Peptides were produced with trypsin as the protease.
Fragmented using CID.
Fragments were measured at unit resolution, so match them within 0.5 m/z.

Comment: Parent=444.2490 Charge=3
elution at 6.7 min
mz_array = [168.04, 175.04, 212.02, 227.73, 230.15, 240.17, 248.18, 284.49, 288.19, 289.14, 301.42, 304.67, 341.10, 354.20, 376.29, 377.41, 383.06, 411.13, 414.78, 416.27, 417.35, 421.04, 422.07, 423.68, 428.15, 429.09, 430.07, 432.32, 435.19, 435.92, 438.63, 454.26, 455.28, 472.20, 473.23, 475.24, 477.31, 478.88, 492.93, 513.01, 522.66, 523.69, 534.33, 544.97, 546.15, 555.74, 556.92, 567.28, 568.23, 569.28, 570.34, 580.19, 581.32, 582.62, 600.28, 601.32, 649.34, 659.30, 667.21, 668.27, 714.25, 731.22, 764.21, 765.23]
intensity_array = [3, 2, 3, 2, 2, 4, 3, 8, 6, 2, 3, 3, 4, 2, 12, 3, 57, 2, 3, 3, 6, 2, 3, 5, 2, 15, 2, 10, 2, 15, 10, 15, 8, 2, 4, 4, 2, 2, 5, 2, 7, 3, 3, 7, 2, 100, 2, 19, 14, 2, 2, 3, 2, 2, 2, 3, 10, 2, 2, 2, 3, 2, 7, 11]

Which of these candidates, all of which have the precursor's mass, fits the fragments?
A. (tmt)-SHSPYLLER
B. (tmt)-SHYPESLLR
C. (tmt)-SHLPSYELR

Answer: C ((tmt)-SHLPSYELR). Matches among the b and y ions: 4 for A, 7 for B and 13 for C.

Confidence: secure, 99%
Peak annotations: 383.06: y(6)++; 567.28: b(3); 454.26: b(2); 376.29: b(5)++; 649.34: y(5)-H2O; 438.63: precursor-H2O+++; 417.35: y(3); 288.19: y(2); 580.19: y(4); 175.04: y(1); 667.21: y(5)